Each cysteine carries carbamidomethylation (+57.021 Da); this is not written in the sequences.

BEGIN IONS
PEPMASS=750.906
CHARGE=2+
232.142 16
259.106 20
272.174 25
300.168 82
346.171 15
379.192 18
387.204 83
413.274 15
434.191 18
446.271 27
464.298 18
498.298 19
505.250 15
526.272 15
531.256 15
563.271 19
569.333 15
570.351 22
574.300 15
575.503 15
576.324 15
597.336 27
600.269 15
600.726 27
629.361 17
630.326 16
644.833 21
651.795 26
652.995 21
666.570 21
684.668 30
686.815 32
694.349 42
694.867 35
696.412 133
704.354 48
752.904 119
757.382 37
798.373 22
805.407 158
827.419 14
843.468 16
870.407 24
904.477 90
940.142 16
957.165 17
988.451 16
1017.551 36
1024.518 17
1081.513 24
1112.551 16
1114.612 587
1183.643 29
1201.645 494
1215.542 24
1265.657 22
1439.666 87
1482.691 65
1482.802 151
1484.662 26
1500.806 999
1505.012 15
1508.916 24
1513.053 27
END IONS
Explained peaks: {"y3": 446.27, "y5": 704.35, "y6": 805.41, "y7": 904.48, "y8": 1017.55, "y9": 1114.61, "y10": 1201.65, "b2": 300.17, "b3": 387.20, "b5": 597.34, "b6": 696.41, "b10": 1112.55, "y10-18": 1183.64, "a2": 272.17, "prec": 1500.81}
Rank 1: IWSPLVTEEGK(hib)R (prob. 90%)
Calculated monoisotopic mass: 1499.7984 Da
Backbone bonds with an ion: 8 of 11
Source protein: PDZ and LIM domain protein 1 (Pdlim1, O70400)
Protein's organism: Mus musculus
Residues the ladder does not order: I1-W2, K11-R12

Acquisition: Sample: Mus musculus. Experimental condition: material: kidney. Digestion: trypsin. Mass spectrometer used: timsTOF Pro. Fragments with a clear isotope pattern were recalculated as singly charged ions.